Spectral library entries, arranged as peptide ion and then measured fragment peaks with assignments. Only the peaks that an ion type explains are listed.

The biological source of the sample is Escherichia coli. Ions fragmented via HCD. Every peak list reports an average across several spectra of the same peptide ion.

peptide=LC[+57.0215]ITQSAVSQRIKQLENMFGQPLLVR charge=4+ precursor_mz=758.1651
#1 215.14 149 internal-IT
#2 230.11 128 internal-TQ
#3 242.15 133 internal-QL
#4 246.13 437 a(2)
#5 274.12 950 b(2)
#6 299.21 165 y(5)(2+)
#7 387.21 97 b(3)
#8 387.27 85 y(3)
#9 597.41 999 y(5)
#10 725.48 117 y(6)
#11 782.49 811 y(7)
#12 929.56 577 y(8)
#13 1060.60 157 y(9)
#14 1079.10 180 y(18)(2+)
#15 1128.65 292 y(19)(2+)
#16 1164.16 119 y(20)(2+)
#17 1174.65 300 y(10)
#18 1207.68 344 y(21)(2+)
#19 1271.71 108 y(22)(2+)
#20 1303.69 116 y(11)
Conf.: 0.99